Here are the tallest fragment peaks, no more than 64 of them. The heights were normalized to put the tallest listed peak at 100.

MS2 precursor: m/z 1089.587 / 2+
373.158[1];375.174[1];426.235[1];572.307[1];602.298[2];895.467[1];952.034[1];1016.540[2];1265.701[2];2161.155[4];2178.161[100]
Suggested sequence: SGMVINPLTIHPDTTLAEIR
Certainty: 60%
Also possible: anything else 40%
Peak annotations: 1265.701 y11; 952.034 y17^2; 375.174 b4; 602.298 b6; 895.467 b9-H2O; 2178.161 precursor

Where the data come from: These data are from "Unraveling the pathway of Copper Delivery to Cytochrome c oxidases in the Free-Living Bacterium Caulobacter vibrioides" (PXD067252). Sampled organism(s): Caulobacter vibrioides NA1000. Experimental condition: strain: NA1000; material: whole cells. Proteins were cut into peptides with trypsin. Instrument of acquisition: timsTOF Pro.